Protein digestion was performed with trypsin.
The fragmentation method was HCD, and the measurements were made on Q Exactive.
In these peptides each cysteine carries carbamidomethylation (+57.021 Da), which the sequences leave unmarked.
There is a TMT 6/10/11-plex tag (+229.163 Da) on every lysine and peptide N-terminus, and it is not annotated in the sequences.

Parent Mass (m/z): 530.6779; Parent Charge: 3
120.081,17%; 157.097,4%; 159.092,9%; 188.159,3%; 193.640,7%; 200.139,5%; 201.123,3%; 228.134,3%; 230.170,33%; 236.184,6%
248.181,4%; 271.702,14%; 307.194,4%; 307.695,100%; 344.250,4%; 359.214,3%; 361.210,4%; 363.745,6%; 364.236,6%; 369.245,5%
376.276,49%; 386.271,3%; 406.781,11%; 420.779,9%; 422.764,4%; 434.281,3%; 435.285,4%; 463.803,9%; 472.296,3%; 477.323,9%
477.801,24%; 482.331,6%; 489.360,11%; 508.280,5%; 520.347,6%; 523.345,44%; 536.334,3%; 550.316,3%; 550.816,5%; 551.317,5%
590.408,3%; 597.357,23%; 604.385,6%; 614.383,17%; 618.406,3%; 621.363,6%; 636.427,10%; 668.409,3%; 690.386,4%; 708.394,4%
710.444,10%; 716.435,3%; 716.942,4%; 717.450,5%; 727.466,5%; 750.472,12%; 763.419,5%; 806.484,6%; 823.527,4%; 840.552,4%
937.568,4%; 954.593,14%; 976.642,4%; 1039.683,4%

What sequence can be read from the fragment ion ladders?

A neutral mass of 1589.012 Da follows from the precursor at m/z 530.6779 with charge 3+.

y ladder as read from the C-terminus, with water plus a proton (19.018) as the base:
y1 376.276: +357.258 = K(+229.16)
y2 523.345: +147.069 = F
y3 636.427: +113.082 = L/I
y4 750.472: +114.045 = N
y6 976.642: +226.170 = maybe L/I + L/I
Interval from the last y ion to the full peptide (MH+): 613.38 = a gap, not read here

b ions: N-terminus first, starting mass one proton (1.007):
b1 386.271: +385.264 = R with the terminal +229.16
b3 614.383: +228.112 = perhaps D + L/I, or E + V, or M + P (order unknown)
b4 727.466: +113.083 = L/I
b5 840.552: +113.086 = L/I
b6 954.593: +114.041 = N
Subtracting water and the last b ion from MH+: 617.42 = a gap, not read here

The steps fix R[228.112 Da]LLNLFK, where a mass stands for residues that they leave open. Each L may be isoleucine.

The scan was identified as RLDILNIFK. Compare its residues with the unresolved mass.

LD weighs 228.111, for the gap of 228.112.
The peptide's calculated mass is 1589.007 Da.

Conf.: high, 99%
Peak assignments: 376.28: y1, 523.35: y2, 636.43: y3, 750.47: y4, 976.64: y6, 386.27: b1, 193.64: b1^2+, 614.38: b3, 307.70: b3^2+, 727.47: b4, 364.24: b4^2+, 840.55: b5, 420.78: b5^2+, 954.59: b6, 477.80: b6^2+, 482.33: b2-17, 597.36: b3-17, 710.44: b4-17, 823.53: b5-17, 937.57: b6-17, 200.14: int. LN-28, 228.13: int. LN, 120.08: Imm-F, 230.17: cleaved tag